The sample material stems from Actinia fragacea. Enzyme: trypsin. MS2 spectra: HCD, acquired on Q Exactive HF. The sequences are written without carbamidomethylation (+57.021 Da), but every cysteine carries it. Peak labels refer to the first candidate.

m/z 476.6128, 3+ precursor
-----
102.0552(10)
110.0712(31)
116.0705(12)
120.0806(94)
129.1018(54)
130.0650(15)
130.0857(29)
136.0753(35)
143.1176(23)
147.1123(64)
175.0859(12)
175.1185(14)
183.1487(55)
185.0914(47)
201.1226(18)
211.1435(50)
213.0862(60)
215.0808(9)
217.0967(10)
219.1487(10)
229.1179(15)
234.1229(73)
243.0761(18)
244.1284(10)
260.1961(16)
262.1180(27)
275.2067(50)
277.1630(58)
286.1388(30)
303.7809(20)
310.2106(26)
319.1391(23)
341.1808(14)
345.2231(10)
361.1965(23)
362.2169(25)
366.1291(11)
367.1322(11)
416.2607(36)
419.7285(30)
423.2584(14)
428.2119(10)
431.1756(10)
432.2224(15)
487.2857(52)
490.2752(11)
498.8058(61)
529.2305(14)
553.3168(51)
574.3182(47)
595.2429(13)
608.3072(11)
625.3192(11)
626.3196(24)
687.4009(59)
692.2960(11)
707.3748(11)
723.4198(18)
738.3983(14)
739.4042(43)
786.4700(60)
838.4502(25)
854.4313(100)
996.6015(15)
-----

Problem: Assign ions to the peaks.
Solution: imm(F) (120.0806) | y1-H2O (129.1018) | y1-NH3 (130.0857) | y1 (147.1123) | a2 (234.1229) | b2 (262.1180) | y2 (275.2067) | int PIV (310.2106) | b3 (319.1391) | int PDK (341.1808) | int SPDK (428.2119) | b4 (432.2224) | y4 (487.2857) | y9++ (498.8058) | y5 (574.3182) | y6 (687.4009) | b7-H2O (723.4198) | y7 (786.4700) | y9 (996.6015)

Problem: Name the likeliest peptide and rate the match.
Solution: NFGIPIVISPDKK
Probability: 99%

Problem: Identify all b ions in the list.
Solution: b2, b3 and b4.

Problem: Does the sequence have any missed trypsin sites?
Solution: The count is 1, after K12.